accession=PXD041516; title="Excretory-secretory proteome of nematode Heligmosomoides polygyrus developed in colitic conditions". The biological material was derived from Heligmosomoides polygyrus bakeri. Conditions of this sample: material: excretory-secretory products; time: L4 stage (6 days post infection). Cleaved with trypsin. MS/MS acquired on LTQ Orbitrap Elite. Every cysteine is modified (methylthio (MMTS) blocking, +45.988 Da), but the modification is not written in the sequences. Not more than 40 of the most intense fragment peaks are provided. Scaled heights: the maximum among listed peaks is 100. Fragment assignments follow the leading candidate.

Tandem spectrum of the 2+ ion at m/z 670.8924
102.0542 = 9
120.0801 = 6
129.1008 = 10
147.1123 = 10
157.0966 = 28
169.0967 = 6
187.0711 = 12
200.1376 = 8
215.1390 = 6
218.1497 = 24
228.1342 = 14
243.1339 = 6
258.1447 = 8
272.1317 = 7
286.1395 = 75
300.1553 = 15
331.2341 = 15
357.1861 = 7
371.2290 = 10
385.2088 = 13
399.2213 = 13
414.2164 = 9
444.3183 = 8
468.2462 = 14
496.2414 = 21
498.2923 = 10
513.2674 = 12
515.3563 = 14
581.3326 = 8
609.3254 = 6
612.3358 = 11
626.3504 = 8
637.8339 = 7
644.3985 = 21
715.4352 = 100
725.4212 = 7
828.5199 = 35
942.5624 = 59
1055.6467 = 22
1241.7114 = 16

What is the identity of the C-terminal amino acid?
Lysine [K].

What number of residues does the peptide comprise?
13 residues long.

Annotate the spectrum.
147.1123 is y1; 218.1497 is y2; 331.2341 is y3; 444.3183 is y4; 515.3563 is y5; 644.3985 is y6; 715.4352 is y7; 828.5199 is y8; 942.5624 is y9; 1055.6467 is y10; 1241.7114 is y12; 157.0966 is b2; 286.1395 is b3; 399.2213 is b4; 513.2674 is b5; 626.3504 is b6; 200.1376 is y2-H2O; 496.2414 is b5-NH3; 609.3254 is b6-NH3; 129.1008 is a2; 258.1447 is a3; 371.2290 is a4; 187.0711 is internal GE; 215.1390 is internal EL-CO; 228.1342 is internal LN; 243.1339 is internal EL; 300.1553 is internal GEL; 385.2088 is internal IAEA; 102.0542 is immonium E

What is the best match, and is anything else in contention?
- VGELNIAEALIAK | very high

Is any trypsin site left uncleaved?
No site was missed.

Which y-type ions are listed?
y1, y2, y3, y4, y5, y6, y7, y8, y9, y10 and y12.

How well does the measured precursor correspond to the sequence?
The expected m/z is 670.8928, making the error -0.6 ppm.

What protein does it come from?
Staphylococcal nuclease domain-containing protein 1 (A0A183FE22), residues 429 to 441; the same sequence is also encoded elsewhere (other genes: 1).